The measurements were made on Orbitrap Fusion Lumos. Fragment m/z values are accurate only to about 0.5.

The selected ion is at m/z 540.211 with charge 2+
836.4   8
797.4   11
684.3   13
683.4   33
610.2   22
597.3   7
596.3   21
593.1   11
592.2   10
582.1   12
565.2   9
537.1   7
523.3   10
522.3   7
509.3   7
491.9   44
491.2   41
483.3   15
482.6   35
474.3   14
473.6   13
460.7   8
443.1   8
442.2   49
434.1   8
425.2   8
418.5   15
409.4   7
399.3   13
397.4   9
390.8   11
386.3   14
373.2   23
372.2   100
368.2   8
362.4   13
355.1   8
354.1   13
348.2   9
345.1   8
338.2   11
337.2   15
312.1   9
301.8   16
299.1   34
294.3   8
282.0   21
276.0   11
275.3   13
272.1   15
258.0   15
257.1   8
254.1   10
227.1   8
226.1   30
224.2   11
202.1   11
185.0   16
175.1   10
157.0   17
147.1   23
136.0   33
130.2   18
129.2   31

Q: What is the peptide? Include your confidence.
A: S[Phospho]DNSSHPQK
Posterior probability: 0.99

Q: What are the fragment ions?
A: 372.2 y3; 491.2 parent-98(2+); 299.1 b3-98; 683.4 y6; 129.2 y1-18; 373.2 y3 iso1; 147.1 y1; 610.2 b6-98; 596.3 y5; 185.0 b2-98; 386.3 b4-98; 275.3 y2; 354.1 y3-18 or b7-98(2+); 684.3 y6 iso1; 399.3 y7(2+); 797.4 y7; 257.1 y2-18; 509.3 y4; 597.3 y5 iso1

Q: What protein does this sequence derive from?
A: Sphingosine 1-phosphate receptor 1 (S1pr1, O08530), residues 355 to 363.

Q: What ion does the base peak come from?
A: The annotation at m/z 372.2 is y3, which stands for the last 3 residues (PQK), charge 1+.

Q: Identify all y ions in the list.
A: y1, y2, y3, y4, y5, y6 and y7.